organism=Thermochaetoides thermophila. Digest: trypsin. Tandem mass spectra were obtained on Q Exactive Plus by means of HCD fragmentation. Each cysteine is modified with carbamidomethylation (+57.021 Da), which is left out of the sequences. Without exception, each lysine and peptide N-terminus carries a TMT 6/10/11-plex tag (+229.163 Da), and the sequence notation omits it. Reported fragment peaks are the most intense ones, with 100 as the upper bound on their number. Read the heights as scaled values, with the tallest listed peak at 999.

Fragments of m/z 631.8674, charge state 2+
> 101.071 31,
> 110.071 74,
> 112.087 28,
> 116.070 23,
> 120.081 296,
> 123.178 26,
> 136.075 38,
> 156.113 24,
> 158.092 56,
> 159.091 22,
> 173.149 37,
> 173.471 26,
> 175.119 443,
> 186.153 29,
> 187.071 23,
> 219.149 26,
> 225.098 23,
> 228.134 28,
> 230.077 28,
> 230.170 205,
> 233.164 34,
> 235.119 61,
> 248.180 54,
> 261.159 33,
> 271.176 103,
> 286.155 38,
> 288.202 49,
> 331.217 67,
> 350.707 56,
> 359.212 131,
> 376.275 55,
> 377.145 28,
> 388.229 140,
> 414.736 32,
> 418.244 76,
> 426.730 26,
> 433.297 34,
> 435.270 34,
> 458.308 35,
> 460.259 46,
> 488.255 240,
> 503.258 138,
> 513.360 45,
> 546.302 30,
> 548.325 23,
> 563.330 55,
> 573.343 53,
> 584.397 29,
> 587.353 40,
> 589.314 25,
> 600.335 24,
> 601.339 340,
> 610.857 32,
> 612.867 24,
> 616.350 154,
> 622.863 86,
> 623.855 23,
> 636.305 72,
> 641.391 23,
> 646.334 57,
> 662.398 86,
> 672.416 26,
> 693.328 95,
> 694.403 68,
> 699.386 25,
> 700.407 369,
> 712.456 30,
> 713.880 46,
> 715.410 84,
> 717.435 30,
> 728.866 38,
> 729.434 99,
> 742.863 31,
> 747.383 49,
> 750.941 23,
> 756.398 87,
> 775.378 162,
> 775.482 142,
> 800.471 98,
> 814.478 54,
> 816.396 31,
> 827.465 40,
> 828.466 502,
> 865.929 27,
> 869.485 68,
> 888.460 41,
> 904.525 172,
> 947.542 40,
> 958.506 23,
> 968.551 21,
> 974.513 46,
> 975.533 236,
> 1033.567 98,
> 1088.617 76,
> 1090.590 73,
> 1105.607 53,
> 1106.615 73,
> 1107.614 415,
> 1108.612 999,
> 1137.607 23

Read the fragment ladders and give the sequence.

For precursor m/z 631.8674 and charge 2+: neutral mass 1261.720 Da.

y series, C-terminal end first, starting from the mass of water plus a proton (19.018):
y1 175.119: +156.101 = R
y2 288.202: +113.083 = L/I
y3 435.270: +147.068 = F
y4 563.330: +128.060 = Q
y5 662.398: +99.068 = V
y6 775.482: +113.084 = L/I
y7 904.525: +129.043 = E
Subtracting the last y ion from MH+: 358.20 = E with the terminal +229.16

Reading from the N-terminal end, the b series starts at a proton (1.007):
b1 359.212: +358.205 = E with the terminal +229.16
b2 488.255: +129.043 = E
b3 601.339: +113.084 = L/I
b4 700.407: +99.068 = V
b5 828.466: +128.059 = Q
b6 975.533: +147.067 = F
b7 1088.617: +113.084 = L/I
MH+ minus water minus the last b ion: 156.10 = R

EEIVQFLR is the matched peptide, and its calculated mass is 1261.723 Da. Telling L from I takes more than these masses.

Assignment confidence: very strong, 99%
Assigned peaks: 101.071 immonium Q | 112.087 immonium R-NH3 | 120.081 immonium F | 158.092 y1-NH3+ | 175.119 y1+ | 228.134 int VQ | 230.170 whole tag | 233.164 int FL-CO | 261.159 int FL | 271.176 y2-NH3+ | 288.202 y2+ | 331.217 a1+ | 359.212 b1+ | 418.244 y3-NH3+ | 435.270 y3+ | 460.259 a2+ | 488.255 b2+ | 546.302 y4-NH3+ | 563.330 y4+ | 573.343 a3+ | 601.339 b3+ | 622.863 parent-H2O++ | 662.398 y5+ | 672.416 a4+ | 700.407 b4+ | 775.482 y6+ | 800.471 a5+ | 828.466 b5+ | 904.525 y7+ | 947.542 a6+ | 958.506 b6-NH3+ | 975.533 b6+ | 1088.617 b7+